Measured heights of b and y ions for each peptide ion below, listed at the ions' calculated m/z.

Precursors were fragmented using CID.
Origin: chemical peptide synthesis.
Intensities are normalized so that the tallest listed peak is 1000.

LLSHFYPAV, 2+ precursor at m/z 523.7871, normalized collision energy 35
mz:189.123 int:21 <y2>
mz:226.137 int:1 <b4^2>
mz:227.175 int:28 <b2>
mz:286.176 int:679 <y3>
mz:314.207 int:4 <b3>
mz:367.187 int:6 <y6^2>
mz:381.203 int:11 <b6^2>
mz:429.729 int:356 <b7^2>
mz:449.239 int:44 <y4>
mz:451.266 int:372 <b4>
mz:465.248 int:884 <b8^2>
mz:467.245 int:5 <y8^2>
mz:596.308 int:12 <y5>
mz:598.335 int:46 <b5>
mz:733.367 int:19 <y6>
mz:761.398 int:1000 <b6>
mz:820.399 int:100 <y7>
mz:858.451 int:18 <b7>
mz:929.488 int:527 <b8>
mz:933.483 int:5 <y8>

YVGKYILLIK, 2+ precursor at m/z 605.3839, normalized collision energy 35
mz:260.197 int:80 <y2>
mz:263.139 int:117 <b2>
mz:300.228 int:1 <y5^2>
mz:306.163 int:1 <b5^2>
mz:320.160 int:27 <b3>
mz:373.281 int:65 <y3>
mz:381.760 int:1 <y6^2>
mz:419.247 int:8 <b7^2>
mz:445.807 int:26 <y7^2>
mz:448.255 int:49 <b4>
mz:474.318 int:603 <y8^2>
mz:475.789 int:31 <b8^2>
mz:486.365 int:89 <y4>
mz:523.852 int:256 <y9^2>
mz:532.331 int:6 <b9^2>
mz:599.449 int:65 <y5>
mz:611.319 int:30 <b5>
mz:724.403 int:59 <b6>
mz:762.512 int:586 <y6>
mz:837.487 int:105 <b7>
mz:890.607 int:62 <y7>
mz:947.629 int:1000 <y8>
mz:950.571 int:250 <b8>
mz:1046.697 int:28 <y9>
mz:1063.655 int:209 <b9>

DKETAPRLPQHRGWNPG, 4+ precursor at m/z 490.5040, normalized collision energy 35
mz:173.092 int:56 <y2>
mz:187.090 int:1 <b3^2>
mz:244.129 int:7 <b2>
mz:266.808 int:1 <b7^3>
mz:273.132 int:1 <b5^2>
mz:275.137 int:1 <y7^3>
mz:287.135 int:3 <y3>
mz:304.503 int:1 <b8^3>
mz:317.823 int:1 <y8^3>
mz:321.658 int:1 <b6^2>
mz:350.174 int:1 <y9^3>
mz:373.172 int:9 <b3>
mz:399.709 int:1 <b7^2>
mz:412.202 int:7 <y7^2>
mz:425.226 int:6 <b11^3>
mz:439.902 int:1 <y11^3>
mz:456.251 int:6 <b8^2>
mz:472.253 int:59 <y12^3>
mz:473.214 int:10 <y4>
mz:474.219 int:4 <b4>
mz:476.231 int:12 <y8^2>
mz:477.260 int:17 <b12^3>
mz:495.932 int:1 <y13^3>
mz:496.267 int:2 <b13^3>
mz:504.777 int:1 <b9^2>
mz:529.615 int:10 <y14^3>
mz:545.257 int:5 <b5>
mz:558.294 int:45 <b14^3>
mz:568.807 int:6 <b10^2>
mz:572.629 int:18 <y15^3>
mz:581.299 int:21 <y10^2>
mz:596.308 int:1000 <b15^3>
mz:615.327 int:5 <y16^3>
mz:628.659 int:4 <b16^3>
mz:637.336 int:1 <b11^2>
mz:642.309 int:2 <b6>
mz:659.350 int:1 <y11^2>
mz:686.337 int:3 <y6>
mz:707.876 int:19 <y12^2>
mz:715.387 int:2 <b12^2>
mz:743.395 int:1 <y13^2>
mz:743.897 int:1 <b13^2>
mz:798.410 int:1 <b7>
mz:823.396 int:1 <y7>
mz:911.495 int:1 <b8>
mz:942.485 int:1 <b16^2>
mz:1008.547 int:1 <b9>

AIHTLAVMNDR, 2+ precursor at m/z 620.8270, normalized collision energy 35
mz:175.119 int:22 <y1>
mz:185.128 int:14 <b2>
mz:290.146 int:35 <y2>
mz:304.182 int:124 <b6^2>
mz:322.187 int:131 <b3>
mz:353.171 int:35 <y6^2>
mz:404.189 int:153 <y3>
mz:419.236 int:58 <b8^2>
mz:423.235 int:232 <b4>
mz:460.237 int:35 <y8^2>
mz:476.258 int:65 <b9^2>
mz:528.766 int:1000 <y9^2>
mz:535.229 int:264 <y4>
mz:536.319 int:351 <b5>
mz:585.308 int:163 <y10^2>
mz:607.356 int:227 <b6>
mz:634.298 int:295 <y5>
mz:705.335 int:618 <y6>
mz:706.425 int:349 <b7>
mz:818.419 int:296 <y7>
mz:837.465 int:135 <b8>
mz:919.467 int:515 <y8>
mz:951.508 int:30 <b9>
mz:1056.526 int:56 <y9>
mz:1066.535 int:74 <b10>